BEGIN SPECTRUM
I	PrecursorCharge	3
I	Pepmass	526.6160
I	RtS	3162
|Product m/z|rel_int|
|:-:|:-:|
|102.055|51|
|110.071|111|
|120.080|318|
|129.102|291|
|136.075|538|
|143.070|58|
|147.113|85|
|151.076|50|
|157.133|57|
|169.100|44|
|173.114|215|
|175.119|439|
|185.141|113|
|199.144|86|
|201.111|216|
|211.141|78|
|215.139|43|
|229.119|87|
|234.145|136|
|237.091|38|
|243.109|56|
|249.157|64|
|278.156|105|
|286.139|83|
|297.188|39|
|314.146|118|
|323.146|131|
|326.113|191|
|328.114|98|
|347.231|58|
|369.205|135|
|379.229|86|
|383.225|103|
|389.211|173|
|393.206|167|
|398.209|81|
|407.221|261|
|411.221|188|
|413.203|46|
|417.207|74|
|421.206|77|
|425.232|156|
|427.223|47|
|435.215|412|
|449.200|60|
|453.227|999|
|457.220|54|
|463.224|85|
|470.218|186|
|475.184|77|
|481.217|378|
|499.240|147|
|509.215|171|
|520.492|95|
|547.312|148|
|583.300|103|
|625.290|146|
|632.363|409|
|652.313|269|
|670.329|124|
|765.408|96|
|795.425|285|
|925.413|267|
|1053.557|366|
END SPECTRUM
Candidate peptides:
* AHNFISLYGDLLSK (prob. 99%)
PTMs: none
Calculated mass: 1576.8249 Da
Precursor error: +0.8 ppm
Cleavages seen: 9 of 13
Precursor neutral mass: 1576.826 Da
Order not shown by the fragments: A1-N3, G9-L11
Marked peaks:
* 110.071 = imm H
* 120.080 = imm F
* 129.102 = y1-H2O+
* 136.075 = imm Y
* 147.113 = y1+
* 234.145 = y2+
* 286.139 = internal GDL
* 323.146 = b3+
* 347.231 = y3+
* 389.211 = y7-H2O++
* 421.206 = internal SLYG
* 470.218 = b4+
* 583.300 = b5+
* 632.363 = y6+
* 652.313 = b6-H2O+
* 670.329 = b6+
* 765.408 = b7-H2O+
* 795.425 = y7+

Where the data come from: Proteolysis: trypsin.